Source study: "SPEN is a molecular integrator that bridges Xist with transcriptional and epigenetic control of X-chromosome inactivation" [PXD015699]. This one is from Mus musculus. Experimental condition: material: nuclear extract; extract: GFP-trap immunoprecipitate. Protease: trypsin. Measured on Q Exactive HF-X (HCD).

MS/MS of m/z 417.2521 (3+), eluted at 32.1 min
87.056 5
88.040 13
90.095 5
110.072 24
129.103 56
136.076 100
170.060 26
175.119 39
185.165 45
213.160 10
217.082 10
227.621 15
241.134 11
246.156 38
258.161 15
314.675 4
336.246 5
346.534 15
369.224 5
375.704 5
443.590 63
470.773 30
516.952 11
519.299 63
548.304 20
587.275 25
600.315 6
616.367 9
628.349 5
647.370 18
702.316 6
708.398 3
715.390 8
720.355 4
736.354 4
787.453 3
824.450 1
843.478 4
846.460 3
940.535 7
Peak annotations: 175.119 y1 +R; 715.390 y5; 843.478 y6 +K; 940.535 y7 +P; 470.773 y7++; 519.299 y8++ +P; 346.534 y8+++; 213.160 b2 +VI; 185.165 a2
Potential peptides: {"VIPPKEWKPR": "99%"}
PTMs: none | Calculated mass: 1248.7343 Da | Share of listed intensity explained: 30% | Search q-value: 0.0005 | Precursor neutral mass: 1248.734 Da | Residues the ladder does not order: V1-I2, E6-P9